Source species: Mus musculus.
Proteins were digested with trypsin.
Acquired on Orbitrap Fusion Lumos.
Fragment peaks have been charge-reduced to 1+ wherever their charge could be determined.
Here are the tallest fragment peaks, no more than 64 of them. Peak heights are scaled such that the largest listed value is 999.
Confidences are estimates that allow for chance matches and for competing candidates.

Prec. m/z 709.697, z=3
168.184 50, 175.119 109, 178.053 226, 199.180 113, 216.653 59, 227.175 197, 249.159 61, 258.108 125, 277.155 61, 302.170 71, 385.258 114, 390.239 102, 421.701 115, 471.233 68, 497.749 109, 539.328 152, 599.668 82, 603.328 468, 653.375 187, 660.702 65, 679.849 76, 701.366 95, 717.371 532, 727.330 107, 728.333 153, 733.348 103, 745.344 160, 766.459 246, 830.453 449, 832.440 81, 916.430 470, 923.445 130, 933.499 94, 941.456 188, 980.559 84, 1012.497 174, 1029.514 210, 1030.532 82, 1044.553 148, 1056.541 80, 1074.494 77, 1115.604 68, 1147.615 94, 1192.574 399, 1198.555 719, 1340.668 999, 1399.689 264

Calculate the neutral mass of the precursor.
2126.069 Da, from (m/z − 1.00728) × 3.

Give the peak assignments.
y1 +R (175.12), y5 (603.33), y5²⁺ (302.17), y6 +N (717.37), y7 +I (830.45), y9 +DV (1044.55), y10 +A (1115.60), b3 +EAG (258.11), b7 (745.34), b8²⁺ +P (421.70), b9 +V (941.46), b9²⁺ (471.23), b10 +A (1012.50), b12 +AD (1198.56), y5-CH4SO (539.33), y6-CH4SO (653.38), y7-CH4SO (766.46), y9-CH4SO (980.56), b7-H2O (727.33), b9-H2O (923.45), b10-H2O²⁺ (497.75)

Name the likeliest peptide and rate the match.
EAGTKEEPVAADVINPM[+15.9949]ALR
Conf.: high, 99%
Lower-ranked matches: none close

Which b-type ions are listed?
b3, b7, b8, b9, b10 and b12.

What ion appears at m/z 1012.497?
You are looking at b10 at m/z 1012.497, which corresponds to the first 10 residues (EAGTKEEPVA), charge 1+.

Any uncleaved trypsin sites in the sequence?
Yes, 1: after K5.